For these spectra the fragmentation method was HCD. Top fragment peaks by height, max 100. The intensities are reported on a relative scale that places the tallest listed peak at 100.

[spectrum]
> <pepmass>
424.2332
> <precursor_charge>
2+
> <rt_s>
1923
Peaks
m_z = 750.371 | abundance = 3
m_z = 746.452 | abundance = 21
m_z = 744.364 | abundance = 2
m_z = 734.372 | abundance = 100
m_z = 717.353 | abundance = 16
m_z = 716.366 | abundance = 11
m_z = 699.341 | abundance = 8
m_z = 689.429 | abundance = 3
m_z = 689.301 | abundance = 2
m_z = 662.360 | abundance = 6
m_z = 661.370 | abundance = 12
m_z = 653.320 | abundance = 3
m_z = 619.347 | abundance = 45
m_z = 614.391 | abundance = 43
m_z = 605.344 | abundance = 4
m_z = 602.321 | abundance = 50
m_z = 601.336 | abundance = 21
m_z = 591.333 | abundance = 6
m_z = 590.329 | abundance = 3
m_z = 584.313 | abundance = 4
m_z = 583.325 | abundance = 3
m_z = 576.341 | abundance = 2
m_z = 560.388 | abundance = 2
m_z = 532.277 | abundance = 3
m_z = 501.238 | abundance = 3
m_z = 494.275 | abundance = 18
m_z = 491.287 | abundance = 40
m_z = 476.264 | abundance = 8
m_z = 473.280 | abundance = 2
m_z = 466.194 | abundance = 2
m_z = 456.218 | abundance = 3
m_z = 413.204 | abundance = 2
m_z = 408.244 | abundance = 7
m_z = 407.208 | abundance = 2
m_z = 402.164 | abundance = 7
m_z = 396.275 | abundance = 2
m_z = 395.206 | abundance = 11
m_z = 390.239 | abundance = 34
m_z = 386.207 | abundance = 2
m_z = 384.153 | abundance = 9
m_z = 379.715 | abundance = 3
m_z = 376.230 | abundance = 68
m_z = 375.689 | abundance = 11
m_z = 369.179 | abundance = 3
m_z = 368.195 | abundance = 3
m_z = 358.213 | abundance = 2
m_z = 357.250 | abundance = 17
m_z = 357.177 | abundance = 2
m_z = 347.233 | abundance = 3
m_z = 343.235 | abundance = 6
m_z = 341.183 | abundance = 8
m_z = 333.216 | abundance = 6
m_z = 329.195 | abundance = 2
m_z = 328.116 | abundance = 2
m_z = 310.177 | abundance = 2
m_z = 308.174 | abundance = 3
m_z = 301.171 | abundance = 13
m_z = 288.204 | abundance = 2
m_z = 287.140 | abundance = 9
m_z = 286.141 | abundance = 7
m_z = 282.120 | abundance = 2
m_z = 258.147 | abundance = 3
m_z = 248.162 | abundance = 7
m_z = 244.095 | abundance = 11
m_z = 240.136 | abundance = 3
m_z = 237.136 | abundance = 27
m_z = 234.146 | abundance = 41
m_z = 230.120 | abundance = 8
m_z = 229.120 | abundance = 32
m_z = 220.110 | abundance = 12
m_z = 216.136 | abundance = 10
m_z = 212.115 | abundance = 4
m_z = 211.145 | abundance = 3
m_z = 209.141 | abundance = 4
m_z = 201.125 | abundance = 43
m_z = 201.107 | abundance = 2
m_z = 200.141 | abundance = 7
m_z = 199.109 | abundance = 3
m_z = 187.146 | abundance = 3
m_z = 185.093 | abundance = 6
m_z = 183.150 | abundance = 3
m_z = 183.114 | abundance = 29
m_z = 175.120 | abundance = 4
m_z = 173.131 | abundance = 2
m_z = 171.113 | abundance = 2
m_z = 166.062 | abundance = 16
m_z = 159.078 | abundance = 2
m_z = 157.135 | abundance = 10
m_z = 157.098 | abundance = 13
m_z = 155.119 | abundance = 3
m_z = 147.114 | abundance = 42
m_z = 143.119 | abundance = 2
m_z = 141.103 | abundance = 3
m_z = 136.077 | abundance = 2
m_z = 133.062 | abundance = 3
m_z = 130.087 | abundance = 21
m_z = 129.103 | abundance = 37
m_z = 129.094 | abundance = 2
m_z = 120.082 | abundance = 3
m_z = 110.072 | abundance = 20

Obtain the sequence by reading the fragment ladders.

The precursor sits at m/z 424.2332 with charge 2+, so the neutral mass is 846.452 Da.

y series, reading in from the C-terminus, initial value water plus a proton (19.018):
y1 147.114: +128.096 = K
y2 234.146: +87.032 = S
y3 333.216: +99.070 = V
y4 390.239: +57.023 = G
y5 491.287: +101.048 = T
y6 619.347: +128.060 = Q
y7 734.372: +115.025 = D
Beyond the last y ion, up to the whole peptide (MH+): 113.09 = L/I

We read the b series from the N-terminus, starting from a proton (1.007):
b2 229.120: +228.113 = a mass that would fit D + L/I, or E + V, or M + P
b3 357.177: +128.057 = Q

With a calculated mass of 846.445 Da, LDQTGVSK is the matched peptide. Caveat: nothing in these steps tells L from I.

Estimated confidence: 0.99
Ions assigned: 734.372 (y7), 602.321 (y6-NH3), 619.347 (y6), 201.125 (a2), 147.114 (y1), 234.146 (y2), 491.287 (y5), 129.103 (y1-H2O), 390.239 (y4), 229.120 (b2), 601.336 (y6-H2O), 130.087 (y1-NH3), 717.353 (y7-NH3), 157.098 (int GV), 301.171 (y6-H2O++), 716.366 (y7-H2O), 244.095 (int DQ), 216.136 (y2-H2O), 287.140 (int QTG), 402.164 (int DQTG), 333.216 (y3), 258.147 (int TGV), 240.136 (int TGV-H2O), 386.207 (int QTGV), 473.280 (y5-H2O), 357.177 (b3), 310.177 (y6++), 159.078 (int TG)